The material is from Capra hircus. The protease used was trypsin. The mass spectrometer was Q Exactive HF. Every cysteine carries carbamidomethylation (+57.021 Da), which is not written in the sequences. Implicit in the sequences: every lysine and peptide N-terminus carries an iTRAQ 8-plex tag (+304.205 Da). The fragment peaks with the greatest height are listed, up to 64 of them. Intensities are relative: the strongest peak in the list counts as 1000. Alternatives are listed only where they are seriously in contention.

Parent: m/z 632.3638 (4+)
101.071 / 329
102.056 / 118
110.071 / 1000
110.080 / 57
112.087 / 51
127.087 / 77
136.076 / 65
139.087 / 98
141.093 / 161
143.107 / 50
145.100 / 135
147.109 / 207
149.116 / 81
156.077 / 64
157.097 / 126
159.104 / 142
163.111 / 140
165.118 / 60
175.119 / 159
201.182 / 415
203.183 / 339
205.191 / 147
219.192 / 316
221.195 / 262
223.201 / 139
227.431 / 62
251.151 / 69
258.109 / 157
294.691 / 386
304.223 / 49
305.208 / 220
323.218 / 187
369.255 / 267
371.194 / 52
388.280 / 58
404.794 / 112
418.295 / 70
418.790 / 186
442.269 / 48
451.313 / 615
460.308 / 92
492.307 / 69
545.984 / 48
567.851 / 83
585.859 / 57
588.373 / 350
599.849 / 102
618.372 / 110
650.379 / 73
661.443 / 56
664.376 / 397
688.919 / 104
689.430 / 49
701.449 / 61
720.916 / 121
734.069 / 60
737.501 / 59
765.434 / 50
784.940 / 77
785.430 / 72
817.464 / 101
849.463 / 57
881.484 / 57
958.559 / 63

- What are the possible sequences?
  KVM(ox)SQEIQEQLHK [99%]

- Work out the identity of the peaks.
  451.313 is y1, 588.373 is y2, 294.691 is y2++, 701.449 is y3, 958.559 is y5, 737.501 is b1, 369.255 is b1++, 418.790 is b2++, 492.307 is b3++, 599.849 is b5++, 664.376 is b6++, 720.916 is b7++, 784.940 is b8++, 849.463 is b9++, 101.071 is imm. Q, 102.056 is imm. E, 110.071 is imm. H, 305.208 is cleaved tag

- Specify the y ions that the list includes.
  y1, y2, y3 and y5.

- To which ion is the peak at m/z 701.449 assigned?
  The peak at m/z 701.449 belongs to y3, i.e. the last 3 residues (LHK), charge 1+.